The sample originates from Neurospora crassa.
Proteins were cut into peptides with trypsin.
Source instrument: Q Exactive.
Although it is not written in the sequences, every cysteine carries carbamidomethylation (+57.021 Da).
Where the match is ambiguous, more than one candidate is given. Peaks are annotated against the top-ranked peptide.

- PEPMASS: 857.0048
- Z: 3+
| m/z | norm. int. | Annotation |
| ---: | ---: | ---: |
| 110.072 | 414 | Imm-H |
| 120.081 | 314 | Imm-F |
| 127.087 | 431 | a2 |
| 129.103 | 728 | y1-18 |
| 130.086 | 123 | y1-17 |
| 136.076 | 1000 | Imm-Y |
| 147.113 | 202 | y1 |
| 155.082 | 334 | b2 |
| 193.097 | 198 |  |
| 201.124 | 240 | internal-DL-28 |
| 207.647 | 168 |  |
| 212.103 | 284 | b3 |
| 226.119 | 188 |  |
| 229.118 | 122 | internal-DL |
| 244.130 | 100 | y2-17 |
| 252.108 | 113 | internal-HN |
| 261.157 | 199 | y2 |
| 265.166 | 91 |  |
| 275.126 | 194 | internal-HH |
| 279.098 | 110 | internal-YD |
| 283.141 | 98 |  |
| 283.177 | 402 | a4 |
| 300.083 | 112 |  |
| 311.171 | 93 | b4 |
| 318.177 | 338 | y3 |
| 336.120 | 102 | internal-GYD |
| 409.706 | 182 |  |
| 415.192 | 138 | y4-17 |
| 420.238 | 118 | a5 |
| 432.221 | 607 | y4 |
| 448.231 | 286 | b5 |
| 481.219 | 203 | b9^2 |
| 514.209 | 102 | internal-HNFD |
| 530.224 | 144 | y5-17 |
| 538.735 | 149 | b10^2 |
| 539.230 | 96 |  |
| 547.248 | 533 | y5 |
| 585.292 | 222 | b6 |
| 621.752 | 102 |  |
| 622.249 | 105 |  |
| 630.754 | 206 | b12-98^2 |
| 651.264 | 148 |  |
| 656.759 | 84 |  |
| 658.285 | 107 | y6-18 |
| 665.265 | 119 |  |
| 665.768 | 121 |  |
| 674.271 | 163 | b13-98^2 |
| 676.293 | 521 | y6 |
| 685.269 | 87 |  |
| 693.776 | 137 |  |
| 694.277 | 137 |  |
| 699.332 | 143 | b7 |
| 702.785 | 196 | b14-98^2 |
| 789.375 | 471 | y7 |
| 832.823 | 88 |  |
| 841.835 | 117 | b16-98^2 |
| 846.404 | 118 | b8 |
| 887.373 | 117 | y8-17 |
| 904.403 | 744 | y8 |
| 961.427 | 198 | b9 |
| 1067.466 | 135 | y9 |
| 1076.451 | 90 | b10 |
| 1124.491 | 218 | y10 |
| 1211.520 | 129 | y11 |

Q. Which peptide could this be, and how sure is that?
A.
- GPGVHHNFDDS(ph)DSGYDLEDNGNK | 98%

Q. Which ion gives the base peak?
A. The annotation at m/z 136.076 is Imm-Y, which stands for the immonium ion of tyrosine.

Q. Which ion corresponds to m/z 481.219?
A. The peak at m/z 481.219 belongs to b9^2, i.e. the first 9 residues (GPGVHHNFD), charge 2+.